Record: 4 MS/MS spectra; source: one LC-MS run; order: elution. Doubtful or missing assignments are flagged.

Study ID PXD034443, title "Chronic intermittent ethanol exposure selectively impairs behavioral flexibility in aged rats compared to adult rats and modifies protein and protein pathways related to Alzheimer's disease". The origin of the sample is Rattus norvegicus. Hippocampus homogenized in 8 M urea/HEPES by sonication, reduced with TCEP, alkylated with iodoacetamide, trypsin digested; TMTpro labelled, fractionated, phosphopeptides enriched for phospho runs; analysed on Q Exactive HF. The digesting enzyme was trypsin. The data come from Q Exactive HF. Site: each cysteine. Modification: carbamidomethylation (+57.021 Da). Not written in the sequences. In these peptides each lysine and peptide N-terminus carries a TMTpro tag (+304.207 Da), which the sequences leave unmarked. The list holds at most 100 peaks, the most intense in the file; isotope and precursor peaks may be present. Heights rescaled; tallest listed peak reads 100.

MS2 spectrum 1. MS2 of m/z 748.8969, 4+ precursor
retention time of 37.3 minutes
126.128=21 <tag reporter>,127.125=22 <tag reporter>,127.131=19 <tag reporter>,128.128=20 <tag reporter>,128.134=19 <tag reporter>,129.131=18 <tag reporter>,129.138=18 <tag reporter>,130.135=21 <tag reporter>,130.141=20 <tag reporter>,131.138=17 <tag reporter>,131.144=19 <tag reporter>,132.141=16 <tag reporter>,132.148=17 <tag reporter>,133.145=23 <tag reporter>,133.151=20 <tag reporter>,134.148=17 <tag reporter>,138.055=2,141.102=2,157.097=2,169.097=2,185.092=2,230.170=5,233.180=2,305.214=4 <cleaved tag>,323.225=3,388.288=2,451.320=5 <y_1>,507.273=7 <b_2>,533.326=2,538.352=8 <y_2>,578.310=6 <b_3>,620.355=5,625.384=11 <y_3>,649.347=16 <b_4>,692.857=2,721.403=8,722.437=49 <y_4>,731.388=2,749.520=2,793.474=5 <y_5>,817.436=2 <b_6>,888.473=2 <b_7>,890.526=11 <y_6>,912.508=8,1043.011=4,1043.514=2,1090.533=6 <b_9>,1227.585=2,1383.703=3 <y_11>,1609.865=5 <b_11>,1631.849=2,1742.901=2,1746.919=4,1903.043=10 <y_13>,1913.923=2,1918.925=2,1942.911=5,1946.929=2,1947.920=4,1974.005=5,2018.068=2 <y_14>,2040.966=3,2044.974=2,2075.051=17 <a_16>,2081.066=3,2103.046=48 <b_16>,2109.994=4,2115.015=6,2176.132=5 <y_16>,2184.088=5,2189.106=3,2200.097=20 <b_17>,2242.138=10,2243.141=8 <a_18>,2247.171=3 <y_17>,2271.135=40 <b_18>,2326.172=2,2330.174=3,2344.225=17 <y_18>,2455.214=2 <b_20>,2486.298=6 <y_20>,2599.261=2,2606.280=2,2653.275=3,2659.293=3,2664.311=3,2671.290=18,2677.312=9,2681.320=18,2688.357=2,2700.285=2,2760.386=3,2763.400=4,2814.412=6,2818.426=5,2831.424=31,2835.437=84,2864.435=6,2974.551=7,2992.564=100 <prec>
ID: SDAAPAASDSKPSSAEPAPSSK + a sodium ion in place of a proton (+21.982 Da) (site open)
How sure: 90%

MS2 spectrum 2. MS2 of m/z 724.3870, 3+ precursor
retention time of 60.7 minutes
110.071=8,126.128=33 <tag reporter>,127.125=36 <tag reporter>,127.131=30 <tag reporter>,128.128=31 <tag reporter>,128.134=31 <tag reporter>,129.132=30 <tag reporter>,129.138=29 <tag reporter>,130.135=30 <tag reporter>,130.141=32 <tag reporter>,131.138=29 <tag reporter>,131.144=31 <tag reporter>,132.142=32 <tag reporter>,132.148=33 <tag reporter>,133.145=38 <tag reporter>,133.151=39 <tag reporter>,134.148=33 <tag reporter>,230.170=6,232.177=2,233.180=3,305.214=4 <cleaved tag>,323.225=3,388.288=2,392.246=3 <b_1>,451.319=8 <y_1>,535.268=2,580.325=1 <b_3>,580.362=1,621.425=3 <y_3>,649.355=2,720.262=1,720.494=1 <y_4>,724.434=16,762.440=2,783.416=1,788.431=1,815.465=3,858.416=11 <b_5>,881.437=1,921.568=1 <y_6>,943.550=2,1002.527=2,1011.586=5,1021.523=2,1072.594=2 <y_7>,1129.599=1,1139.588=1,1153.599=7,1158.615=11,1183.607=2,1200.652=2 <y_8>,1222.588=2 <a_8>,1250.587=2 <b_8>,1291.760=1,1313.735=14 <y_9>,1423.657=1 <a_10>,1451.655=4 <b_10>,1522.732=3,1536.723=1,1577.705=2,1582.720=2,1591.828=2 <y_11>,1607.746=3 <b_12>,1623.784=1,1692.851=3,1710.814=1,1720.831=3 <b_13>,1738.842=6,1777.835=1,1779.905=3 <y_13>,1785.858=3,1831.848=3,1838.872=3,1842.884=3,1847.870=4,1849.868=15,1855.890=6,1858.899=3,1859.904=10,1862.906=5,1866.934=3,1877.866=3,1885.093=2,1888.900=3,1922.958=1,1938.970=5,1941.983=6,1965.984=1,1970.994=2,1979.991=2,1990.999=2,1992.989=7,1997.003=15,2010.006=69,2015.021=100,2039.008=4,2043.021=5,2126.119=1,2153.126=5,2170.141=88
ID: SSTYDLQESNVGLK, carrying a sodium ion in place of a proton (+21.982 Da) at an undetermined site
How sure: 40%

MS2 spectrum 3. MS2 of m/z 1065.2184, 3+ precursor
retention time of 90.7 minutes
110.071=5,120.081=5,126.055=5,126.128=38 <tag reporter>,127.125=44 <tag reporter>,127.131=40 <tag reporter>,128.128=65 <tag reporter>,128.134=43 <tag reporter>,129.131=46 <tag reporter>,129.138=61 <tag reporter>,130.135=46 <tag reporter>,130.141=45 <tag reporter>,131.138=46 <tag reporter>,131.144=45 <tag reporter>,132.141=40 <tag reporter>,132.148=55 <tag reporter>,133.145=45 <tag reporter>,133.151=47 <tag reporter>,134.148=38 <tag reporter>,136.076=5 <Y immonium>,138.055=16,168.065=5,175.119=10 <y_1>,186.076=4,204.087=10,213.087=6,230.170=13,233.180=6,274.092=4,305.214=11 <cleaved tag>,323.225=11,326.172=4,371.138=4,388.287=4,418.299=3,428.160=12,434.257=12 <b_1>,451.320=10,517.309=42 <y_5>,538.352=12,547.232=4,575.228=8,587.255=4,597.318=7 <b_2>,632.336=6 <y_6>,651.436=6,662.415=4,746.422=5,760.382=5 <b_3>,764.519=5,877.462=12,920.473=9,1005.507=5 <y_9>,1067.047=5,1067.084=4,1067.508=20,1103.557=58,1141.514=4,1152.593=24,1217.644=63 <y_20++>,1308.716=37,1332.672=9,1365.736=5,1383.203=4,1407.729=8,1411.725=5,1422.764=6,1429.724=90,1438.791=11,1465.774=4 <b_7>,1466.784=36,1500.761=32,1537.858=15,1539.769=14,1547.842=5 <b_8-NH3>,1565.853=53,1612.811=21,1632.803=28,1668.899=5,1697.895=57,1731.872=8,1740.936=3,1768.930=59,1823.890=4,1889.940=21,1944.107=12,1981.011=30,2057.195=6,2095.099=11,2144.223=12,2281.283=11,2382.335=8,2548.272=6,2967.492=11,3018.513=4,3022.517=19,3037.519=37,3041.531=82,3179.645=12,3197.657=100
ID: EYYKN(deam)GTVMAPDLPEMLDLAGTR
How sure: 45%

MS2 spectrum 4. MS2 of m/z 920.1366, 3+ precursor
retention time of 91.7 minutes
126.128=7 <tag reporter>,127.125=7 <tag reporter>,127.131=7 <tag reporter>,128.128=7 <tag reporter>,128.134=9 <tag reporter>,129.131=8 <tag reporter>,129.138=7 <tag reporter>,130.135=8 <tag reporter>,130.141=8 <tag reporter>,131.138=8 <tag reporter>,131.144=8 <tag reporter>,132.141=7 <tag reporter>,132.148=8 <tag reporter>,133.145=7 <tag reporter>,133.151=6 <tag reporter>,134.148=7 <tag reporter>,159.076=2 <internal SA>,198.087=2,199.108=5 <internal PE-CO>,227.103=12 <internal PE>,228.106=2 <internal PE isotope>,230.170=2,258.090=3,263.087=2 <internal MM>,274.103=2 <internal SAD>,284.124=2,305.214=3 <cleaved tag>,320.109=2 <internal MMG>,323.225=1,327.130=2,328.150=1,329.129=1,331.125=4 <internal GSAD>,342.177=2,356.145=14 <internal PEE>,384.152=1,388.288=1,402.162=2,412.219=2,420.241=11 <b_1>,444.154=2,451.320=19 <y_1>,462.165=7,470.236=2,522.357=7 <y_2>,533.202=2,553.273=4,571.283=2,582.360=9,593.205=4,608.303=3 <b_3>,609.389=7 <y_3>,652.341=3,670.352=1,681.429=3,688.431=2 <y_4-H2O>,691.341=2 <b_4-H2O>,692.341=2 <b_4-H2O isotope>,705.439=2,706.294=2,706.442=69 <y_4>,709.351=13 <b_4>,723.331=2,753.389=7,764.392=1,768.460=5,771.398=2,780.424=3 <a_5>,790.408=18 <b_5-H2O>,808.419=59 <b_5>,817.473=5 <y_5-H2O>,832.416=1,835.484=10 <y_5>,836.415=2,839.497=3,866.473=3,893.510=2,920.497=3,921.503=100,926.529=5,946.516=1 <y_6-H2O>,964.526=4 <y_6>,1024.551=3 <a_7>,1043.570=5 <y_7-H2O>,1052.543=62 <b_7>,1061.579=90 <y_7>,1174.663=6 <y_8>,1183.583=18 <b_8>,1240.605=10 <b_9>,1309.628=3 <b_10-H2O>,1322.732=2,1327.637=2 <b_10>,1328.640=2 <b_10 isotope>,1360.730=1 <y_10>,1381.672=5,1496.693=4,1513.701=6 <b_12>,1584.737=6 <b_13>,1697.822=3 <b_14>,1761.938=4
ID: N(deam)GMTVLMMGSADALPEEPSAK
How sure: 99%
Explained intensity: 74% | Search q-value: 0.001